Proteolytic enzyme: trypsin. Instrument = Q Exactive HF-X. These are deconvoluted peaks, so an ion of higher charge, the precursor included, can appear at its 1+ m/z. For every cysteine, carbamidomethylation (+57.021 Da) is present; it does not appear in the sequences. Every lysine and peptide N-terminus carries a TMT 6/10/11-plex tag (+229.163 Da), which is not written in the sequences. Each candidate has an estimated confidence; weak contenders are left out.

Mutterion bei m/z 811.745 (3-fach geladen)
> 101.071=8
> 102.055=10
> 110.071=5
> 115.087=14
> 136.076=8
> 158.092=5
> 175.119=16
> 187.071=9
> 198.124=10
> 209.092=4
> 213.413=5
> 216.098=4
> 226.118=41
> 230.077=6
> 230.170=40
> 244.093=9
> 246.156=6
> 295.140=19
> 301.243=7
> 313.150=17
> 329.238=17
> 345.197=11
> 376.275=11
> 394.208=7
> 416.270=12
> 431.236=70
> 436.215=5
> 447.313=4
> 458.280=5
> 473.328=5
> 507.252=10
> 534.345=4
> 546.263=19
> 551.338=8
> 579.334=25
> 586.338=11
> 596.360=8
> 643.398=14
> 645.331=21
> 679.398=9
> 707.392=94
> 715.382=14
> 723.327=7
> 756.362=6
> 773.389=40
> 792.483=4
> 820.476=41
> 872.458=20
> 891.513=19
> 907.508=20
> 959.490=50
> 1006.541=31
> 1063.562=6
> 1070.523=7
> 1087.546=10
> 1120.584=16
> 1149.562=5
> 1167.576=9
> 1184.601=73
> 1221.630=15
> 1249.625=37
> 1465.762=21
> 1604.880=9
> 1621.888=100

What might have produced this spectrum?
VSYQLADGGEPQSVQVDGQAR - 0.99

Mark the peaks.
101.071 (imm(Q)), 102.055 (imm(E)), 136.076 (imm(Y)), 158.092 (y1-NH3), 175.119 (y1), 187.071 (int. AD), 198.124 (int. PQ-CO), 216.098 (int. QS), 226.118 (int. PQ), 230.077 (int. DGG), 230.170 (whole tag), 244.093 (int. ADG), 246.156 (y2), 295.140 (int. PQS-H2O), 301.243 (a1), 313.150 (int. PQS), 329.238 (b1), 416.270 (b2), 431.236 (y4), 546.263 (y5), 551.338 (a3), 579.334 (b3), 645.331 (y6), 679.398 (a4), 707.392 (b4), 756.362 (y7-NH3), 773.389 (y7), 792.483 (a5), 820.476 (b5), 872.458 (y8), 891.513 (b6), 959.490 (y9), 1006.541 (b7), 1063.562 (b8), 1070.523 (y10-NH3), 1087.546 (y10), 1120.584 (b9), 1167.576 (y11-NH3), 1184.601 (y11), 1221.630 (a10), 1249.625 (b10)

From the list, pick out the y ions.
y1, y2, y4, y5, y6, y7, y8, y9, y10 and y11.

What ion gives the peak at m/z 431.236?
You are looking at y4 at m/z 431.236, which corresponds to the last 4 residues (GQAR), charge 1+.

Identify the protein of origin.
Tenascin-X (TNXB, P22105), residues 3788 to 3808.